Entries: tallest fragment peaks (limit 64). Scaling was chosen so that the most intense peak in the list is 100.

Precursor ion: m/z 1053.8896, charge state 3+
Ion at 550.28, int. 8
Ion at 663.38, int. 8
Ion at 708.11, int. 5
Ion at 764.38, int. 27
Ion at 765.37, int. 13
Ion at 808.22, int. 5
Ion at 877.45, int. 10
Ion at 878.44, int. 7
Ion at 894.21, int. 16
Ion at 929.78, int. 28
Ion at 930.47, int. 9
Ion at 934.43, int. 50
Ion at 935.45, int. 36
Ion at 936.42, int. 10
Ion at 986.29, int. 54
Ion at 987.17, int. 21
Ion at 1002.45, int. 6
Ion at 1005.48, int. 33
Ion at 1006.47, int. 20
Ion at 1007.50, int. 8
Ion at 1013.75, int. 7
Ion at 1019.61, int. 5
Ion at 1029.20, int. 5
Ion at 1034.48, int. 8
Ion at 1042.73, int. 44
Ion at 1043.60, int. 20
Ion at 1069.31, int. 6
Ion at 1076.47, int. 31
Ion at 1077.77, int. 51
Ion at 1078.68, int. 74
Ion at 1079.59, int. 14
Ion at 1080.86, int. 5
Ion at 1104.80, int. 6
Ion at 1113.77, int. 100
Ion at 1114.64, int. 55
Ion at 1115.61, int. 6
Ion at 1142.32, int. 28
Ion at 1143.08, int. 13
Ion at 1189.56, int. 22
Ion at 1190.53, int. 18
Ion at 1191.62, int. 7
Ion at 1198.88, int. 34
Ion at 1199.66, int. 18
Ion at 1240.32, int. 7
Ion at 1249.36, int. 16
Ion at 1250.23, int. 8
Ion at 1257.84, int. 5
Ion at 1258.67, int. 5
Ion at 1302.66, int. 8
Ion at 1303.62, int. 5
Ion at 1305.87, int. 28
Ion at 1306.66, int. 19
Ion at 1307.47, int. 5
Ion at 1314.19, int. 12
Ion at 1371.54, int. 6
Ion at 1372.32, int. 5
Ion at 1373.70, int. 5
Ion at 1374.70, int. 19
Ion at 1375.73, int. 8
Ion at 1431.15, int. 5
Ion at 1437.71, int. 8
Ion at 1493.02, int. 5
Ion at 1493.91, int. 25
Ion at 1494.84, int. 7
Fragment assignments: y_5 663.38; y_7 877.45; y_8 934.43; y_9 1005.48; y_10 1076.47; y_11 1189.56; y_12 1302.66; y_13 1373.70; y_25^2+ 1305.87; b_5 550.28; b_17^2+ 894.21; b_18^2+ 929.78; b_19^2+ 986.29; b_20^2+ 1042.73; b_21^2+ 1077.77; b_22^2+ 1113.77; b_23^2+ 1142.32; b_24^2+ 1198.88; b_25^2+ 1249.36; b_26^2+ 1314.19; b_25-H2O^2+ 1240.32; a_12 1258.67; y_6 or b_14^2+ 764.38; y_7 M+1 878.44; y_8 M+1 935.45; y_9 M+1 1006.47; y_11 M+1 1190.53; y_12 M+1 1303.62
Sequences that fit: {"SLVIHPATTTHQQLSGDALLAAGITEDMIR": 0.99}
Modified residues: none | Explained intensity: 61% | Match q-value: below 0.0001 | Precursor neutral mass: 3158.647 Da

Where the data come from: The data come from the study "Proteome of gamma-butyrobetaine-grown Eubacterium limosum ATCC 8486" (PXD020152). Taxonomy: Eubacterium limosum. Sample details: strain: ATCC 8486; genome: CP019962.1; material: cells; treatment: gamma-butyrobetaine as growth substrate; dose: 50 mM; medium: defined anaerobic low salt medium. Cleavage enzyme: trypsin. Instrument: Orbitrap Fusion. MS2 resolution: low (0.5 m/z tolerance).